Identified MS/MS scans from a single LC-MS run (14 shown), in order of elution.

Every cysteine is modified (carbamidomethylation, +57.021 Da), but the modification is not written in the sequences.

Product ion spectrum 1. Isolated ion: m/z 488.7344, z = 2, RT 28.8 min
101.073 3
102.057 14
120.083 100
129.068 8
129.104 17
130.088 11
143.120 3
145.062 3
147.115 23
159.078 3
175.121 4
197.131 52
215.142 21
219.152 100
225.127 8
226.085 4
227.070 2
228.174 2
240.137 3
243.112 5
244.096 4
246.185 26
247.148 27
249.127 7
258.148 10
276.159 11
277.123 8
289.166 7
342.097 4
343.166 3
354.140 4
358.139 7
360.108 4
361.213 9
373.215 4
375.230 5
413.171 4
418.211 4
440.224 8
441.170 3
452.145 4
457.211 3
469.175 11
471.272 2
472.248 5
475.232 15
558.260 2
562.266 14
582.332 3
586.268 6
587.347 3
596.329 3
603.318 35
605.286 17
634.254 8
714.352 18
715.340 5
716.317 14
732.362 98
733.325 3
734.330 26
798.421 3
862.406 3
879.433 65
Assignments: y1 at 147.115, y2 at 276.159, y3 at 375.230, y5 at 605.286, y6 at 734.330, y1-H2O at 129.104, y1-NH3 at 130.088, y2-H2O at 258.148, y4-H2O at 472.248, y6-H2O at 716.317, b2-H2O at 225.127, a1 at 102.057, a2 at 215.142
What it could be: {"EIEDDVEK": "99%"}
Precursor mass error: +14.9 ppm | Explained intensity: 20% | Bonds covered: 5 of 7 | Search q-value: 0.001

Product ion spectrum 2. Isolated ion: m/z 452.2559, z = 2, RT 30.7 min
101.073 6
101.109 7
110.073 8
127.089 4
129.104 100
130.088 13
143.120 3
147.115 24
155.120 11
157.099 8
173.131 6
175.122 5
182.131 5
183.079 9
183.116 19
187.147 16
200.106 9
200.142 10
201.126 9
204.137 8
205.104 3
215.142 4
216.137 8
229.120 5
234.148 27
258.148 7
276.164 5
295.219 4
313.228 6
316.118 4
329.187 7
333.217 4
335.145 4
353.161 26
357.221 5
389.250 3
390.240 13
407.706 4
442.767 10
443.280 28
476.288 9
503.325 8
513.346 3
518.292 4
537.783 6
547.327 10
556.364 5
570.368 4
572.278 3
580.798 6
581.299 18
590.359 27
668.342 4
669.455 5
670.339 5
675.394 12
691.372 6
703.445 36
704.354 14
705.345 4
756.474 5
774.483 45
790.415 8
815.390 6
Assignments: y1 at 175.122, y3 at 389.250, y4 at 476.288, y5 at 547.327, y6 at 675.394, y7 at 790.415, b2 at 229.120, a2 at 201.126, a3 at 329.187, imm(Q) at 101.073
What it could be: {"LDQASLTR": "90%"}
Precursor mass error: +16.7 ppm | Explained intensity: 10% | Bonds covered: 6 of 7 | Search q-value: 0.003
Probably co-isolated: KAISLGVSK (2+, m/z 451.79): y1 at 147.115, b2 at 200.142, y2 at 234.148, b3 at 313.228, y3 at 333.217, y4 at 390.240, y5 at 503.325, b5 at 513.346, b6 at 570.368, y6 at 590.359, y7 at 703.445, b8 at 756.474, y8 at 774.483

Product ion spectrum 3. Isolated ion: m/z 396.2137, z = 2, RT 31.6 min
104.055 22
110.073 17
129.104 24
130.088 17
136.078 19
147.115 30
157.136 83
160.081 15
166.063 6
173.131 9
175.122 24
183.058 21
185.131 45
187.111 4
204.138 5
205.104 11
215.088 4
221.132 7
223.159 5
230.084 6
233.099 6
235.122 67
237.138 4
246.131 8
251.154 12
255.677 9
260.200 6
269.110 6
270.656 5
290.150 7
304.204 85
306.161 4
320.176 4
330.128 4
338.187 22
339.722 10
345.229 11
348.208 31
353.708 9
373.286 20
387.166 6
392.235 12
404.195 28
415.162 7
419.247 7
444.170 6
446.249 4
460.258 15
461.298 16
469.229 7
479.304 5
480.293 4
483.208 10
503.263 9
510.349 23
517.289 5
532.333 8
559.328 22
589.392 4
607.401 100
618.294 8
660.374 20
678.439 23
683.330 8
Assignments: y1 at 175.122, y3 at 345.229, y4 at 460.258, y5 at 559.328, y6 at 660.374, b2 at 233.099, b2-H2O at 215.088, a2 at 205.104, imm(M) at 104.055
What it could be: {"MTVDAVR": "90%"}
Precursor mass error: +15.3 ppm | Explained intensity: 13% | Bonds covered: 5 of 6 | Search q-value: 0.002
Probably co-isolated: TVHMVDVNDR (3+, m/z 395.87): y2 at 290.150, b3 at 338.187, y3 at 404.195, b4 at 469.229, y4 at 503.263, y5 at 618.294, b6 at 683.330

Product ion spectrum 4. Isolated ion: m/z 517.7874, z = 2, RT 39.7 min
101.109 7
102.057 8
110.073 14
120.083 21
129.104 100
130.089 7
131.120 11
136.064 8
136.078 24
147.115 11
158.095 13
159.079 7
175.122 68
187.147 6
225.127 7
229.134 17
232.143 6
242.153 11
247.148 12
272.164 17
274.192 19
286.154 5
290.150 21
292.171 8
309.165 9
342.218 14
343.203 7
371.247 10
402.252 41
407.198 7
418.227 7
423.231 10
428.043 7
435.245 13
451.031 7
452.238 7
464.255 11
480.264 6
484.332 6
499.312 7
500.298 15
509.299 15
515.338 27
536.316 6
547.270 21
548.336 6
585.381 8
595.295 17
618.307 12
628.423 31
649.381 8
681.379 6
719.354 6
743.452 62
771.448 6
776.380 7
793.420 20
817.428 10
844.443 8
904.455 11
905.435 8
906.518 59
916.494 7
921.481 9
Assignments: y1 at 147.115, y3 at 423.231, y4 at 536.316, y6 at 793.420, y7 at 921.481, b2 at 242.153, y1-H2O at 129.104, y1-NH3 at 130.089, y7-NH3 at 904.455, y7-H2O++ at 452.238, b2-NH3 at 225.127, a3 at 343.203, imm(K) at 101.109, imm(E) at 102.057, imm(F) at 120.083
What it could be: {"IQEQLFEK": "90%"}
Precursor mass error: +15.3 ppm | Explained intensity: 25% | Bonds covered: 5 of 7 | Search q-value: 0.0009
Probably co-isolated: KYDLIAVGR (2+, m/z 517.81): y1 at 175.122, y2 at 232.143, b2 at 292.171, y4 at 402.252, b3 at 407.198, y5 at 515.338, y6 at 628.423, y7 at 743.452, y8 at 906.518

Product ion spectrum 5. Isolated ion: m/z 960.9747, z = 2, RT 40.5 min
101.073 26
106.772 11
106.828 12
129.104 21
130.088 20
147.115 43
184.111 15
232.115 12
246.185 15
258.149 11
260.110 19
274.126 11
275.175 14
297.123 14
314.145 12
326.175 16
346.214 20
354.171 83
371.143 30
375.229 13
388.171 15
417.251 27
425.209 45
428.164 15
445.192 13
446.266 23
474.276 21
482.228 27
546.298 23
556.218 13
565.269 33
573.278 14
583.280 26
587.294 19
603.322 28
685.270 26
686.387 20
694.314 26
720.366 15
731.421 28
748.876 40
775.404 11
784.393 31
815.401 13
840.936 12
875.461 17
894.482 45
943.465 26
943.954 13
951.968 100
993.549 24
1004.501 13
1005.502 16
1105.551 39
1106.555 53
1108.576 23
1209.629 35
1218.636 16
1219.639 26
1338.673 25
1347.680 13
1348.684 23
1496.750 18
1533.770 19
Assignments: y1 at 147.115, y2 at 246.185, y4 at 474.276, y5 at 603.322, y6 at 731.421, y7 at 894.482, y8 at 993.549, y9 at 1108.576, y10 at 1209.629, y11 at 1338.673, y12++ at 720.366, y13 at 1496.750, y13++ at 748.876, y14++ at 784.393, y15++ at 840.936, b3 at 354.171, b4 at 425.209, b5 at 482.228, b6 at 583.280, y1-H2O at 129.104, y1-NH3 at 130.088, b6-H2O at 565.269, b7-H2O at 694.314, a3 at 326.175, prec-H2O++ at 951.968, int. KE at 258.149, imm(Q) at 101.073
What it could be: {"(-17.03)-QELAGTETDVYKENNVK": "99%"}
Precursor mass error: +12.3 ppm | Explained intensity: 55% | Bonds covered: 14 of 16 | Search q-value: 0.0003
Probably co-isolated: QMQGQEITETEVEAAQK (2+, m/z 960.47): b2 at 260.110, y2 at 275.175, y3 at 346.214, b3 at 388.171, y4 at 417.251, b4 at 445.192, y5 at 546.298, y8 at 875.461, y9 at 1004.501, y10 at 1105.551, y11 at 1218.636, y12 at 1347.680

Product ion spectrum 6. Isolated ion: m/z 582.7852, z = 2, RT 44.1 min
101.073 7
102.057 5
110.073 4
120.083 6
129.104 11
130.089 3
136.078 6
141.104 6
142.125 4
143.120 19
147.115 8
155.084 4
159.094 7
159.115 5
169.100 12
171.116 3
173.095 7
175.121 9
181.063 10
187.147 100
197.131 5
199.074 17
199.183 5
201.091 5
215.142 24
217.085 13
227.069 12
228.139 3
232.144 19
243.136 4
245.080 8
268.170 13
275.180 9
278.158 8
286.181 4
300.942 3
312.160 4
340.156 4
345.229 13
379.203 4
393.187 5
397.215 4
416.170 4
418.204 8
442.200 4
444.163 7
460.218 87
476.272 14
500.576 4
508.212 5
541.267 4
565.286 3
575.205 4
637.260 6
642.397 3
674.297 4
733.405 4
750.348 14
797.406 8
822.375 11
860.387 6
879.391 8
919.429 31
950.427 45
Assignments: y1 at 147.115, y2 at 278.158, y3 at 393.187, y4 at 508.212, y5 at 637.260, y6 at 750.348, y7 at 879.391, y8 at 950.427, b2 at 215.142, b3 at 286.181, y1-H2O at 129.104, y1-NH3 at 130.089, b2-H2O at 197.131, b3-H2O at 268.170, b4-H2O at 397.215, a2 at 187.147, imm(E) at 102.057
What it could be: {"TIAELEDDMK": "99%"}
Precursor mass error: +15.3 ppm | Explained intensity: 38% | Bonds covered: 8 of 9 | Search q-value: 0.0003

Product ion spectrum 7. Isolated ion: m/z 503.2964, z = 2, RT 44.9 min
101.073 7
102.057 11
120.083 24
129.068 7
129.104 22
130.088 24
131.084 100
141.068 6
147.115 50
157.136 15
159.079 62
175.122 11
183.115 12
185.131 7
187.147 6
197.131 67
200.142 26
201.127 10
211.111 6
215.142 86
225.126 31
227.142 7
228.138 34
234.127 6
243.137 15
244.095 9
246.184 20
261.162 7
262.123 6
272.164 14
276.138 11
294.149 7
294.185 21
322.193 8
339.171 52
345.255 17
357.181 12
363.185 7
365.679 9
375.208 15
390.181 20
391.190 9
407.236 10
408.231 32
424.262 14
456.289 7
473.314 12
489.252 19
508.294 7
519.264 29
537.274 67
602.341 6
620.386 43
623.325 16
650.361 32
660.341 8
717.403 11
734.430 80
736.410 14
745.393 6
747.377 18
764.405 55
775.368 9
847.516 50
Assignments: y1 at 147.115, y2 at 246.184, y3 at 345.255, y4 at 473.314, y5 at 620.386, y6 at 734.430, y7 at 847.516, y7++ at 424.262, b2 at 159.079, b3 at 272.164, y1-H2O at 129.104, y1-NH3 at 130.088, y4-NH3 at 456.289, y6-NH3 at 717.403, b2-H2O at 141.068, a2 at 131.084, int. LNF at 375.208, int. NFQ at 390.181, int. NFQV at 489.252, imm(Q) at 101.073, imm(F) at 120.083
What it could be: {"SALNFQVVK": "99%"}
Precursor mass error: +12.7 ppm | Explained intensity: 43% | Bonds covered: 7 of 8 | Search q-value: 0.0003

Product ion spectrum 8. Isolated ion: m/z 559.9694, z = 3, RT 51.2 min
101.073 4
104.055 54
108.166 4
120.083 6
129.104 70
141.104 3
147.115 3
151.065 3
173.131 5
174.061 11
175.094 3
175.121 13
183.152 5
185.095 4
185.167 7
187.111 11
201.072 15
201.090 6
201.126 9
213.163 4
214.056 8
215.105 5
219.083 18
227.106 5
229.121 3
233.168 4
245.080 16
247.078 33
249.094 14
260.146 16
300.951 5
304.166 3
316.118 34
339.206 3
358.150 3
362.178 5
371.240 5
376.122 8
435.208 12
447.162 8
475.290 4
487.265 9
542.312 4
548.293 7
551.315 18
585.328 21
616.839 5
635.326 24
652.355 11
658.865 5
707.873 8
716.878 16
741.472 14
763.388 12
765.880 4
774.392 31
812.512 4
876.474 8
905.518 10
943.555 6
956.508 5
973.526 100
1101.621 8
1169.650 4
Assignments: y1 at 175.121, y2 at 304.166, y6 at 741.472, y6++ at 371.240, y7 at 812.512, y8 at 943.555, y10 at 1169.650, y10++ at 585.328, y11++ at 658.865, b2 at 249.094, b3 at 362.178, b2-CH4SO at 185.095, imm(M) at 104.055, imm(F) at 120.083
What it could be: {"TM(+15.99)IFPEMAPLKVER": "99%"}
Precursor mass error: +13.9 ppm | Explained intensity: 20% | Bonds covered: 8 of 13 | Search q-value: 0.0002
Probably co-isolated: MDEAMKPLQSLMER (3+, m/z 560.28): b2 at 247.078, b3 at 376.122, y3 at 435.208, b4 at 447.162, y4 at 548.293, y5 at 635.326, y6 at 763.388, y7 at 876.474, y8 at 973.526, y9 at 1101.621

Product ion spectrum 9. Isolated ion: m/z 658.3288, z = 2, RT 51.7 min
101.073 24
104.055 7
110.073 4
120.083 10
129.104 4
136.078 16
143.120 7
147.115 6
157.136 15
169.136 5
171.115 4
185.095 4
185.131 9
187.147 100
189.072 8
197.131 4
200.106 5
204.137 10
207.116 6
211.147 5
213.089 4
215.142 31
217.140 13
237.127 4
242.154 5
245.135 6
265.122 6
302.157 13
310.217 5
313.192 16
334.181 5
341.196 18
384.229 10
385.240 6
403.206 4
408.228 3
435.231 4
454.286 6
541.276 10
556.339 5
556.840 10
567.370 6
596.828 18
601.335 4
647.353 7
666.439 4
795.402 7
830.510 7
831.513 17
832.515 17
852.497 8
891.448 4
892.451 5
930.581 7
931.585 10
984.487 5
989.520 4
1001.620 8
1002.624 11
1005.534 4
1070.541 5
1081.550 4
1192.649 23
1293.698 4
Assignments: y1 at 147.115, y2 at 204.137, y4 at 408.228, y9 at 984.487, y10 at 1081.550, y10++ at 541.276, y1-H2O at 129.104, y3-NH3 at 334.181, a2 at 207.116, imm(F) at 120.083
What it could be: {"FSPSNFEVGFGK": "90%"}
Precursor mass error: +14.1 ppm | Explained intensity: 10% | Bonds covered: 5 of 11 | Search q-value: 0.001

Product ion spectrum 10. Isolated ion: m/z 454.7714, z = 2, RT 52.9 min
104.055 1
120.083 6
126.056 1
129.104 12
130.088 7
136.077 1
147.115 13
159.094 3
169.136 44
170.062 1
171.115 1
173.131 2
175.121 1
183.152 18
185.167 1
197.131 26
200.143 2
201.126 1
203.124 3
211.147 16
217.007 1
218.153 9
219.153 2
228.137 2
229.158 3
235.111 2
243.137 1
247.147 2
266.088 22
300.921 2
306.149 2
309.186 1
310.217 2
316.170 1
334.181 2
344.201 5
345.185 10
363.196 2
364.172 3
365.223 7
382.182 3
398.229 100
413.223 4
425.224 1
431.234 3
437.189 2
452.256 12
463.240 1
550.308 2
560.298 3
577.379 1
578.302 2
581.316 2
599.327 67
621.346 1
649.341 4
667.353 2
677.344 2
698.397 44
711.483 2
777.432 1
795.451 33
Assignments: y1 at 147.115, y2 at 218.153, y3 at 365.223, y4 at 452.256, y5 at 599.327, y6 at 698.397, y7 at 795.451, y7++ at 398.229, b2 at 211.147, b3 at 310.217, y1-H2O at 129.104, y1-NH3 at 130.088, y2-H2O at 200.143, y2-NH3 at 201.126, y5-H2O at 581.316, a2 at 183.152, int. PV-CO at 169.136, int. PV at 197.131, int. VF-CO at 219.153, int. FS at 235.111, int. VF at 247.147, int. SFA at 306.149, int. VFS-H2O at 316.170, int. VFS at 334.181, int. PVF at 344.201, int. FSF-H2O at 364.172, int. FSF at 382.182, int. PVFS at 431.234, int. PVFSF at 578.302, int. PVFSFA at 649.341, imm(F) at 120.083
What it could be: {"LPVFSFAK": "99%"}
Precursor mass error: +12.7 ppm | Explained intensity: 84% | Bonds covered: 7 of 7 | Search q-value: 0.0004

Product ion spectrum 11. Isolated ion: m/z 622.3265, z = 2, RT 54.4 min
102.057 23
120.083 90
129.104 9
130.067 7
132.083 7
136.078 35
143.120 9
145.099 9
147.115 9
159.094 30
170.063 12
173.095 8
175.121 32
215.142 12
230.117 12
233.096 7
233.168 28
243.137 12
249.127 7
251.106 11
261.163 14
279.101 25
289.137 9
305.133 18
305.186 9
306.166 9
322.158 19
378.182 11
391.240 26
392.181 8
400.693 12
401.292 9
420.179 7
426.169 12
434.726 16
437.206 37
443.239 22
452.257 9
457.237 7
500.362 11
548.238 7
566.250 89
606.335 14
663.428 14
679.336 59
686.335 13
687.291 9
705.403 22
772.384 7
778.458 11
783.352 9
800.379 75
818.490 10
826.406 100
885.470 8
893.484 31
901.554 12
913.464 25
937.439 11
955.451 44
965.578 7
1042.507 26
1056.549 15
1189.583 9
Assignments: y1 at 147.115, y3 at 391.240, y5 at 606.335, y6 at 705.403, y7 at 818.490, b2 at 279.101, b3 at 426.169, y1-H2O at 129.104, a2 at 251.106, imm(F) at 120.083, imm(Y) at 136.078
What it could be: {"YDFLVSQPFK": "90%"}
Precursor mass error: +8.0 ppm | Explained intensity: 20% | Bonds covered: 6 of 9 | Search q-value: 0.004
Probably co-isolated: LTNHGYNIEFIEMMR (3+, m/z 623.31): y1 at 175.121, b2 at 215.142, y2 at 306.166, y3 at 437.206, y4 at 566.250, y5 at 679.336, b6 at 686.335, b7 at 800.379, y6 at 826.406, b8 at 913.464, y7 at 955.451, b9 at 1042.507, b10 at 1189.583

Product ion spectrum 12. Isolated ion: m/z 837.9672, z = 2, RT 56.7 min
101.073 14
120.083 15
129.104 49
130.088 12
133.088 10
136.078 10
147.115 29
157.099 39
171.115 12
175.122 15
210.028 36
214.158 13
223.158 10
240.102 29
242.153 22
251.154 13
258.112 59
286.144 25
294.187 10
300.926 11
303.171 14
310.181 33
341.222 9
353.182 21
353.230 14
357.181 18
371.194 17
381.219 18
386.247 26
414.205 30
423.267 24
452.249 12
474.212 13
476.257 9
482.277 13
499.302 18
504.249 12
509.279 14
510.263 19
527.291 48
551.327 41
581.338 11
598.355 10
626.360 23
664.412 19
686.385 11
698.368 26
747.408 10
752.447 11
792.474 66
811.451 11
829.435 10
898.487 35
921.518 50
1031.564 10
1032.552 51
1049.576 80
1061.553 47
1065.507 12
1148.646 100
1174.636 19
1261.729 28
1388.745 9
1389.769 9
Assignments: y1 at 147.115, y2 at 310.181, y3 at 423.267, y4 at 551.327, y5 at 664.412, y7 at 792.474, y8 at 921.518, y9 at 1049.576, y10 at 1148.646, y11 at 1261.729, b2 at 157.099, b3 at 286.144, b4 at 414.205, b5 at 527.291, b6 at 626.360, y1-NH3 at 130.088, y9-H2O at 1031.564, y9-NH3 at 1032.552, b5-H2O at 509.279, b5-NH3 at 510.263, a2 at 129.104, int. QL-CO at 214.158, int. EQ-H2O at 240.102, int. QL at 242.153, int. EQ at 258.112, int. QLV at 341.222, int. VEQ at 357.181, imm(Q) at 101.073, imm(Y) at 136.078
What it could be: {"GVEQLVQEGAIQLYK": "99%"}
Precursor mass error: +12.5 ppm | Explained intensity: 64% | Bonds covered: 12 of 14 | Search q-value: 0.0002

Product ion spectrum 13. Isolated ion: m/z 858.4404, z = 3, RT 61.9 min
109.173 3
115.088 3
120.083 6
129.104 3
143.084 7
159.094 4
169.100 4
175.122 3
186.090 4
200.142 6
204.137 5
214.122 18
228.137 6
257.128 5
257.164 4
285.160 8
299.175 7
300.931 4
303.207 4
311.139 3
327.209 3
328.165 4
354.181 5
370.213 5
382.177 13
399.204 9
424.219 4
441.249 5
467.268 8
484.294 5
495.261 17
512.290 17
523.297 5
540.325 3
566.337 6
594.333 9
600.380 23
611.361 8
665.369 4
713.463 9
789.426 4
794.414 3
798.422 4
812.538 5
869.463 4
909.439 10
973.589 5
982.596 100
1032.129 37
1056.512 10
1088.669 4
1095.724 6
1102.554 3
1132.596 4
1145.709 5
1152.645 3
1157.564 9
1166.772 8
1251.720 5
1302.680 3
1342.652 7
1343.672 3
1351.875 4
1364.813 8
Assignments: y1 at 175.122, y5 at 665.369, y6 at 794.414, y7 at 909.439, y8 at 1056.512, y9 at 1157.564, y11 at 1342.652, b7 at 789.426, b10 at 1132.596, imm(F) at 120.083
What it could be: {"LGKDVFELTEVGQTFDETELFR": "90%"}
Precursor mass error: +11.5 ppm | Explained intensity: 11% | Bonds covered: 9 of 21 | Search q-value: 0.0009

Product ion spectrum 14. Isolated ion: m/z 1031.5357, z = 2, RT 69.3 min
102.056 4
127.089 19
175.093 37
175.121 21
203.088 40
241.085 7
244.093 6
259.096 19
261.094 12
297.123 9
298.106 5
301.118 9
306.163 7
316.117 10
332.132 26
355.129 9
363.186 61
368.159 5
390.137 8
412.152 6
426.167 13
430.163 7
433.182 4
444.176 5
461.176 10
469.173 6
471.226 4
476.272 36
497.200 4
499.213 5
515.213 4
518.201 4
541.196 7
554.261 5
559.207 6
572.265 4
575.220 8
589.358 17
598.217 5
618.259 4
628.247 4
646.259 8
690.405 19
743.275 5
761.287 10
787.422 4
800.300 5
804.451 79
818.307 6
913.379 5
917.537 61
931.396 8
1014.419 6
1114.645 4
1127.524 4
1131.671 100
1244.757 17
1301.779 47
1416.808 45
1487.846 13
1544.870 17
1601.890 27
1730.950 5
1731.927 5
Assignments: y1 at 175.121, y2 at 306.163, y3 at 363.186, y4 at 476.272, y5 at 589.358, y6 at 690.405, y7 at 804.451, y8 at 917.537, y10 at 1131.671, y11 at 1244.757, y12 at 1301.779, y13 at 1416.808, y14 at 1487.846, y15 at 1544.870, y16 at 1601.890, y17 at 1730.950, b2 at 203.088, b3 at 332.132, b4 at 461.176, b5 at 518.201, b6 at 575.220, b7 at 646.259, b8 at 761.287, b9 at 818.307, b10 at 931.396, y7-NH3 at 787.422, y10-NH3 at 1114.645, b7-H2O at 628.247, b8-H2O at 743.275, b9-H2O at 800.300, b10-H2O at 913.379, b12-H2O at 1127.524, a2 at 175.093, a4 at 433.182, a7 at 618.259, int. EE-H2O at 241.085, int. EE at 259.096, int. ME at 261.094, int. EEG-H2O at 298.106, int. GGAD at 301.118, int. EEG at 316.117, int. MEE at 390.137, imm(E) at 102.056
What it could be: {"AMEEGGADGLTLINTLLGMR": "99%"}
Precursor mass error: +16.2 ppm | Explained intensity: 86% | Bonds covered: 17 of 19 | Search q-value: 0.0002

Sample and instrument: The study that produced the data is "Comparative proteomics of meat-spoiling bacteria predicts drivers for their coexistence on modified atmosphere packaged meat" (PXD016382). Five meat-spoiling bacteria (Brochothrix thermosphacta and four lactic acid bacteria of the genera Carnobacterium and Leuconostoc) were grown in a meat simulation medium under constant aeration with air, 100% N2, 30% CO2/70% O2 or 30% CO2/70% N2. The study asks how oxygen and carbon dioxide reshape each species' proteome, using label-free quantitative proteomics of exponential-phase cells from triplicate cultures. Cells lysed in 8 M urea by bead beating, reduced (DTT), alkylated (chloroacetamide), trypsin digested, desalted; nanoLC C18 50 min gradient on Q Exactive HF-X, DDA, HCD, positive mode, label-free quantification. The sample: material: bacterial cells; medium: meat simulation medium; time: exponential growth phase. Digest: trypsin. Precursors were fragmented using HCD; instrument: Q Exactive HF-X.